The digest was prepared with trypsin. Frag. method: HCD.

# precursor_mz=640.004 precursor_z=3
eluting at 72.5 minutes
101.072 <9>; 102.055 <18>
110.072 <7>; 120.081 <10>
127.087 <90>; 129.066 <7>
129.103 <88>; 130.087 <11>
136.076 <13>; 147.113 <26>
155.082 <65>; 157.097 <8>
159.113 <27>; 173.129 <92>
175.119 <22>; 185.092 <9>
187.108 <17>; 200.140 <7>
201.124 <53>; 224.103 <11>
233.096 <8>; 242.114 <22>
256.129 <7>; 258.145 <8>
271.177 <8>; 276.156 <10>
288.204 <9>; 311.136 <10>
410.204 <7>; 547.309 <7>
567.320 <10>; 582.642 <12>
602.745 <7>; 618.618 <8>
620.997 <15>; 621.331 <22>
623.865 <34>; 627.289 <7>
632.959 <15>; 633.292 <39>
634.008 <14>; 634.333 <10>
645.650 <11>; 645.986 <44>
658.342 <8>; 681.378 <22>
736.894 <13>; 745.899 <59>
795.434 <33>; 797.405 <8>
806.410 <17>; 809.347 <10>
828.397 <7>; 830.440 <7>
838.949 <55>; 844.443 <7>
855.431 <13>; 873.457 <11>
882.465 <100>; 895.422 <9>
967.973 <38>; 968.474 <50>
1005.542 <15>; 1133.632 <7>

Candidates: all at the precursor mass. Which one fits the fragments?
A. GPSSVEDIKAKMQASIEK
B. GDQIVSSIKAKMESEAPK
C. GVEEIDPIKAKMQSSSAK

Choice A (GPSSVEDIKAKMQASIEK).

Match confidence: secure
Interpreted peaks: 101.07 [imm(Q)], 102.06 [imm(E)], 127.09 [a2+], 129.10 [y1-H2O+], 130.09 [y1-NH3+], 147.11 [y1+], 155.08 [b2+], 157.10 [internal PS-CO], 159.11 [internal SV-CO], 173.13 [internal SI-CO], 185.09 [internal PS], 187.11 [internal SV], 200.14 [internal KA], 201.12 [internal SI], 224.10 [b3-H2O+], 242.11 [b3+], 258.15 [y2-H2O+], 276.16 [y2+], 311.14 [b4-H2O+], 410.20 [b5-H2O+], 547.31 [y5+], 567.32 [y10++], 621.00 [y17+++], 621.33 [y17+++ isotope], 623.87 [y11++], 634.33 [parent-NH3+++], 658.34 [y6-NH3+], 681.38 [y12++], 736.89 [y13-H2O++], 745.90 [y13++], 795.43 [y14++], 806.41 [y7+], 830.44 [y15-NH3++], 838.95 [y15++], 873.46 [y16-H2O++], 882.47 [y16++], 1005.54 [y9+], 1133.63 [y10+]